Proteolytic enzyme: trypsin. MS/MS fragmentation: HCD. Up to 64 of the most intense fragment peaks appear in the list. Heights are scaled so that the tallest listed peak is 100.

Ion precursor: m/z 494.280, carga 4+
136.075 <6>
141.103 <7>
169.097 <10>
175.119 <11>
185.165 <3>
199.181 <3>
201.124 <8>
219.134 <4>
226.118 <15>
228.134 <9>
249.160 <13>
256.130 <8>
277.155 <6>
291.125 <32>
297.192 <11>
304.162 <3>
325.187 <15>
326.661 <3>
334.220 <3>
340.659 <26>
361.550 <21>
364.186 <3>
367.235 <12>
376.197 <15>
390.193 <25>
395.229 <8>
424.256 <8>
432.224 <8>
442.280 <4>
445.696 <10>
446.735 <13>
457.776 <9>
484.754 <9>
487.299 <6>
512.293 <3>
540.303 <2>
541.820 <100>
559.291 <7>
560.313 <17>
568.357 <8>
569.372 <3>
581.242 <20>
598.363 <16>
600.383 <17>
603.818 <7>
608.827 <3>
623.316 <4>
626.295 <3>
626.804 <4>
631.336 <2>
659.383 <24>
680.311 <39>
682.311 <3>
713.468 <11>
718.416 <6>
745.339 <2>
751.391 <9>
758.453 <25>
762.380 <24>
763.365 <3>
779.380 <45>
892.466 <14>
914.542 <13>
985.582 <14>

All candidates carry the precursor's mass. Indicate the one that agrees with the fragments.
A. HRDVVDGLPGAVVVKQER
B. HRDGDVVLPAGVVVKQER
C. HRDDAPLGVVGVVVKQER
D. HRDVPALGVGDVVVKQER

B, sequence HRDGDVVLPAGVVVKQER. The number of matched b and y ions is 16 for A, 22 for B, 10 for C and 10 for D.

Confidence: 99%
Peak identities: 141.103: internal PA-CO, 169.097: internal PA, 175.119: y1, 226.118: internal PAG, 228.134: internal AGV, 291.125: b5++, 304.162: y2, 325.187: internal PAGV, 340.659: b6++, 361.550: y10+++, 390.193: b7++, 424.256: internal PAGVV, 432.224: y3, 446.735: b8++, 457.776: y8++, 541.820: y10++, 559.291: b11++, 560.313: y4, 581.242: b5, 598.363: y11++, 608.827: b12++, 659.383: y5, 680.311: b6, 758.453: y6, 779.380: b7, 892.466: b8, 914.542: y8, 985.582: y9